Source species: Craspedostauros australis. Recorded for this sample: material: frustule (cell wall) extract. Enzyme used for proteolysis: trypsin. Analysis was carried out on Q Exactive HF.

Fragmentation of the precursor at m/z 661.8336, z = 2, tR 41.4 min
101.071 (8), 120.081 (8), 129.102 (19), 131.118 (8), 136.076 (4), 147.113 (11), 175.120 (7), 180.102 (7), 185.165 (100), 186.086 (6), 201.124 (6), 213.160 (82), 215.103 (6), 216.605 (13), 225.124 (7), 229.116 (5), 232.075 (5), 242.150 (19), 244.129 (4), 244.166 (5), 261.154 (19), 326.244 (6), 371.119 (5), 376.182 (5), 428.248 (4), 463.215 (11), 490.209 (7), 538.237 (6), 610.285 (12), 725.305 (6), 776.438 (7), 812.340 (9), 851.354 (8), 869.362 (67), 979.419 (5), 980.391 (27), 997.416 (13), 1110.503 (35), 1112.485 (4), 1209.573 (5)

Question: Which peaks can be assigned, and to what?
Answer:
* 147.113 = y(1)
* 261.154 = y(2)
* 376.182 = y(3)
* 463.215 = y(4)
* 610.285 = y(5)
* 725.305 = y(6)
* 812.340 = y(7)
* 869.362 = y(8)
* 997.416 = y(9)
* 1110.503 = y(10)
* 1209.573 = y(11)
* 213.160 = b(2)
* 326.244 = b(3)
* 129.102 = y(1)-H2O
* 244.129 = y(2)-NH3
* 851.354 = y(8)-H2O
* 979.419 = y(9)-H2O
* 980.391 = y(9)-NH3
* 490.209 = y(9)-H2O++
* 185.165 = a(2)
* 186.086 = int QG
* 242.150 = int LQ
* 101.071 = immonium Q
* 120.081 = immonium F

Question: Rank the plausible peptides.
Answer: IVLQGSDFSDNK, 99%